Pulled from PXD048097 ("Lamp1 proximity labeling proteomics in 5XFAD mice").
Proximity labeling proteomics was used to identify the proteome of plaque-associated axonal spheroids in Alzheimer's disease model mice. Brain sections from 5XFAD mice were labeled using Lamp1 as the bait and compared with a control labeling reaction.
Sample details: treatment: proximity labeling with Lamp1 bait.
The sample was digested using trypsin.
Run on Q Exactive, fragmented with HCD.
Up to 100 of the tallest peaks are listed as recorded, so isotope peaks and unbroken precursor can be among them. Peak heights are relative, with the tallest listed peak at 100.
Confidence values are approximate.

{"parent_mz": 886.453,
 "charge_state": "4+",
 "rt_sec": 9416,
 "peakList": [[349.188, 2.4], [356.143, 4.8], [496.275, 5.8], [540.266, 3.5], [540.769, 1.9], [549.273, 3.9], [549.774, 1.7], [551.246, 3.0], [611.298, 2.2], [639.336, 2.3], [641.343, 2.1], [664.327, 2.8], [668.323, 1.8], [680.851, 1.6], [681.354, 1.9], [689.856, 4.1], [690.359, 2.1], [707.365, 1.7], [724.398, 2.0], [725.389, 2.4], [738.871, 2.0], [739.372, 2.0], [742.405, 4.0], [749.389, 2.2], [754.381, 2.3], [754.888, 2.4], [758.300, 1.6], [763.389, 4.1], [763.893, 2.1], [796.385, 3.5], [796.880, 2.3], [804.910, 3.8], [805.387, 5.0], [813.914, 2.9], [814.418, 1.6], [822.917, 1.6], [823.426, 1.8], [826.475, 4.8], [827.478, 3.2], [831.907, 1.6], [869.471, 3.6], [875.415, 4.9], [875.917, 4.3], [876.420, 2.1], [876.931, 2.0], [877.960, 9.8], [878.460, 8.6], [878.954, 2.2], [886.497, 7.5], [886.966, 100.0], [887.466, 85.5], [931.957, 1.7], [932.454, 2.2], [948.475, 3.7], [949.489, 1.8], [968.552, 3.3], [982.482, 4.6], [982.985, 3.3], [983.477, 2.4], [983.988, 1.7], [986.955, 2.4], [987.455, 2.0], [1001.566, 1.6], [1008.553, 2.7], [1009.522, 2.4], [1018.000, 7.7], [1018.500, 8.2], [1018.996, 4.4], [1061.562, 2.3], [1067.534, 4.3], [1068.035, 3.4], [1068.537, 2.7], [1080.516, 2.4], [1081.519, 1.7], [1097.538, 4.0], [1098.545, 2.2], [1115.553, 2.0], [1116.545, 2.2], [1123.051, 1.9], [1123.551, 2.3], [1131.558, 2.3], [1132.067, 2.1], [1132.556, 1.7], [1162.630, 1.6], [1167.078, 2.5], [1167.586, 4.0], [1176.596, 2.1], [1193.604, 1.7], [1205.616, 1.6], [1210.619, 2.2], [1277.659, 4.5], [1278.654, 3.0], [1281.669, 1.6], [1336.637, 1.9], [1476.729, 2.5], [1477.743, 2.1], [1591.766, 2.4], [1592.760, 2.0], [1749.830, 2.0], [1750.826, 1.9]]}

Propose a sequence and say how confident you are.
QSKPVTTPEEIAQVATISAN[Deamidated]GDKDIGNIISDAMK, high, 99%

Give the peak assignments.
349.188 -> y3, 551.246 -> y5, 664.327 -> y6, 948.475 -> y9, 1061.562 -> y10, 1176.596 -> y11, 1476.729 -> y14, 738.871 -> y14^2, 1591.766 -> y15, 796.385 -> y15^2, 831.907 -> y16^2, 1749.830 -> y17, 875.415 -> y17^2, 931.957 -> y18^2, 982.482 -> y19^2, 1018.000 -> y20^2, 1067.534 -> y21^2, 1131.558 -> y22^2, 1167.078 -> y23^2, 742.405 -> b7, 1097.538 -> b10, 549.273 -> b10^2, 1210.619 -> b11, 1281.669 -> b12, 641.343 -> b12^2, 754.888 -> b14^2, 1123.051 -> y22-NH3^2, 724.398 -> b7-H2O, 725.389 -> b7-NH3, 1080.516 -> b10-NH3, 540.266 -> b10-H2O^2, 1193.604 -> b11-NH3, 356.143 -> int PEE, 496.275 -> int PVTTP, 668.323 -> int PEEIAQ, 540.769 -> b10-H2O^2+i, 549.774 -> b10^2+i, 739.372 -> y14^2+i, 796.880 -> y15^2+i, 875.917 -> y17^2+i, 876.420 -> y17^2+2i, 932.454 -> y18^2+i, 982.985 -> y19^2+i, 1018.500 -> y20^2+i, 1018.996 -> y20^2+2i, 1068.035 -> y21^2+i, 1068.537 -> y21^2+2i, 1081.519 -> b10-NH3+i, 1098.545 -> b10+i, 1123.551 -> y22-NH3^2+i, 1132.067 -> y22^2+i, 1167.586 -> y23^2+i, 1477.743 -> y14+i, 1592.760 -> y15+i, 1750.826 -> y17+i

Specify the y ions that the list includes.
y3, y5, y6, y9, y10, y11, y14, y15, y16, y17, y18, y19, y20, y21, y22 and y23.

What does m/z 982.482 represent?
The ion y19^2 gives the peak at m/z 982.482; it corresponds to the last 19 residues (TISANGDKDIGNIISDAMK), charge 2+.

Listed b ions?
b7, b10, b11, b12 and b14.